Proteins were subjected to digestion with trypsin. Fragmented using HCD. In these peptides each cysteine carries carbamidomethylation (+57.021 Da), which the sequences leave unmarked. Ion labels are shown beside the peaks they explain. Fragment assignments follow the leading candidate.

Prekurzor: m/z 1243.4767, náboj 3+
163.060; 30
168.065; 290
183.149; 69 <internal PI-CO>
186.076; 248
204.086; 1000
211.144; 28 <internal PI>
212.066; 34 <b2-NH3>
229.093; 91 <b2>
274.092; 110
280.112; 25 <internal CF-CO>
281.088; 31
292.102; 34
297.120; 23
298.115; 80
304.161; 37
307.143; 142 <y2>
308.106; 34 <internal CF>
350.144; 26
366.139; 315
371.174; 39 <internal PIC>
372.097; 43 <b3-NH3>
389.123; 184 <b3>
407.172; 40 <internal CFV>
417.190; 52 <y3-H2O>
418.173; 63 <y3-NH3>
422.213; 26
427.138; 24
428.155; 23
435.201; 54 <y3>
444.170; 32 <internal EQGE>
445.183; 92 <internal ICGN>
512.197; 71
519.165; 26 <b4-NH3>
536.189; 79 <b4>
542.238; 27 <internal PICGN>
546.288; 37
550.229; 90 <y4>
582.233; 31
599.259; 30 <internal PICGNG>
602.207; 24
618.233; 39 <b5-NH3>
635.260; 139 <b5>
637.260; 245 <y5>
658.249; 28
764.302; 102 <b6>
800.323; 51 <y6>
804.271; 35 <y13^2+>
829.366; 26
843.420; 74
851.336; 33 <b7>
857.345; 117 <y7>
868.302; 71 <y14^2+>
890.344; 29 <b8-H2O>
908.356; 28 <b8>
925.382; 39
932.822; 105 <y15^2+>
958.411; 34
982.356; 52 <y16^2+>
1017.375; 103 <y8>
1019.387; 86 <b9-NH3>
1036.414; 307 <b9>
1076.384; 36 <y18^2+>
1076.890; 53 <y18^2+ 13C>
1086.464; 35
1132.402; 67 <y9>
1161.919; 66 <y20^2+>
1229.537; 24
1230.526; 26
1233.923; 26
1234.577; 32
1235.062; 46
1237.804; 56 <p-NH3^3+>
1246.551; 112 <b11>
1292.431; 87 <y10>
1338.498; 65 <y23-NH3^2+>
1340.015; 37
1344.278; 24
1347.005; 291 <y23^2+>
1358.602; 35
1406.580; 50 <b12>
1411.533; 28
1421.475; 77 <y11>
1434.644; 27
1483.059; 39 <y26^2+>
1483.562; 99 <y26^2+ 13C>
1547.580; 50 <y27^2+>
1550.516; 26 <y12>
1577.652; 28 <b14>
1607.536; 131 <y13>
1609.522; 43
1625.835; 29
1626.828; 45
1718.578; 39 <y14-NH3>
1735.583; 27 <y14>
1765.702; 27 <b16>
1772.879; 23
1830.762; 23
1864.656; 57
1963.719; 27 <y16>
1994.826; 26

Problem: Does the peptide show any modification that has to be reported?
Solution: No, there is none to report.

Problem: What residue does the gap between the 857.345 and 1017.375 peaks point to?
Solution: A difference of 160.030 is observed; it matches cysteine (C) with carbamidomethylation, residue mass 160.031.

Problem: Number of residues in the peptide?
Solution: Peptide length = 32 residues.

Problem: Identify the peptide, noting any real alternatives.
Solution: NNCFVESGQPICGNGMVEQGEECDCGYSDQCK (prob. 99%)